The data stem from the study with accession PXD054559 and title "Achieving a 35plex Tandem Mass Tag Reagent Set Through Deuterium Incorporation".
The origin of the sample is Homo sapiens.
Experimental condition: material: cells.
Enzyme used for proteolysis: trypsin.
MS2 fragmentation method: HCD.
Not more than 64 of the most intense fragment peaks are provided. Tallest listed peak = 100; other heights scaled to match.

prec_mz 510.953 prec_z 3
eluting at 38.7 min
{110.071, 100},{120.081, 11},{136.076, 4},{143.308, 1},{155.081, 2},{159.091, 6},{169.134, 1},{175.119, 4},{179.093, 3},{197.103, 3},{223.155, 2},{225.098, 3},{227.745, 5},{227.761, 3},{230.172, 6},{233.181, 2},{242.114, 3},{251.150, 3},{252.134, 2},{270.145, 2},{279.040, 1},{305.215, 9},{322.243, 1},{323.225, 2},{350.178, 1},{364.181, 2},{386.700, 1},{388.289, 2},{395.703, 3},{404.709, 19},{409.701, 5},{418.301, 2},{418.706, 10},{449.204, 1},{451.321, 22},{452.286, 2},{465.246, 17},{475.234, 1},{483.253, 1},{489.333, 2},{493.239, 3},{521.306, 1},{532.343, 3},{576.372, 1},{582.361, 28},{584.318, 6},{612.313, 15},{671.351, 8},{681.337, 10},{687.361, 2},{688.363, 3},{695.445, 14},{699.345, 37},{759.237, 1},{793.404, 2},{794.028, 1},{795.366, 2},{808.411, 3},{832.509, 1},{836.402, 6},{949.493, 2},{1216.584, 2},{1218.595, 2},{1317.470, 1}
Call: [TMTpro]-C[Carbamidomethyl]FSHLMK[TMTpro], secure
Mods: a TMTpro tag on the N-terminus, carbamidomethylation on C1 and a TMTpro tag on K7 | Theoretical neutral mass: 1529.8344 Da | Share of listed intensity explained: 74% | Measured neutral mass: 1529.837 Da | Order not fixed by the main ion series: none
Peak annotations: 451.321 = y1 +K[TMTpro]; 582.361 = y2 +M; 695.445 = y3 +L; 832.509 = y4 +H; 465.246 = b1 +[TMTpro]-C[Carbamidomethyl]; 612.313 = b2 +F; 699.345 = b3 +S; 836.402 = b4 +H; 418.706 = b4++; 949.493 = b5 +L; 681.337 = b3-H2O; 409.701 = b4-H2O++; 584.318 = a2; 671.351 = a3; 808.411 = a4; 197.103 = int. SH-CO; 223.155 = int. HL-CO; 225.098 = int. SH; 251.150 = int. HL; 110.071 = H immonium; 120.081 = F immonium; 305.215 = whole tag